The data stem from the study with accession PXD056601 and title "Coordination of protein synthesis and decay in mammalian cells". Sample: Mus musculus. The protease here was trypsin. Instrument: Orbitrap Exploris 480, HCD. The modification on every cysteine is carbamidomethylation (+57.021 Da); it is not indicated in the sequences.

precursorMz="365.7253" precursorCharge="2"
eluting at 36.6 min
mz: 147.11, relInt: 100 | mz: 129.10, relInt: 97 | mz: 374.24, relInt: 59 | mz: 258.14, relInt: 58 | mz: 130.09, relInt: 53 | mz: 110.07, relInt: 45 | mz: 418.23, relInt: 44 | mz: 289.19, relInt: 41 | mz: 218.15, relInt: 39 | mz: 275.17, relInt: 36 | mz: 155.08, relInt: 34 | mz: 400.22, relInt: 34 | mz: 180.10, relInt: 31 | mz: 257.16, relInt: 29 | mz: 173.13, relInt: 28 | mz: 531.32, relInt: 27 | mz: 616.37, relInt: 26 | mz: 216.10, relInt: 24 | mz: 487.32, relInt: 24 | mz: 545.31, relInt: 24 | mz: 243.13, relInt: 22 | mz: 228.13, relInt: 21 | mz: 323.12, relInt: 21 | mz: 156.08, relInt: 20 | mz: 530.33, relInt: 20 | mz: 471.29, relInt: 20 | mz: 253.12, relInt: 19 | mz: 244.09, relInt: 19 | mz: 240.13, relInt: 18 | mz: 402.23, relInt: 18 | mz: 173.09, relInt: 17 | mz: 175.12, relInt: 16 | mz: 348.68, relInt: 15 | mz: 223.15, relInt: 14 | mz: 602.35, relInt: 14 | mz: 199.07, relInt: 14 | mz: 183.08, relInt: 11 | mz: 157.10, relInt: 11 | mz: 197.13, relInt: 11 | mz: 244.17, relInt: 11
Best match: KALEAAK
Match probability: 99%
PTMs: none | Formula: C32H59N9O10 | Calculated mass: 729.4385 Da | Mass error: -3.3 ppm | Matched intensity: 38% | Taxon: Mus musculus | Neutral mass: 729.436 Da | Order not fixed by the main ion series: none
Peak labels: y1-H2O (129.10), y1-NH3 (130.09), y1 (147.11), y2 (218.15), y3 (289.19), y4-H2O (400.22), y4 (418.23), y5 (531.32), y6 (602.35)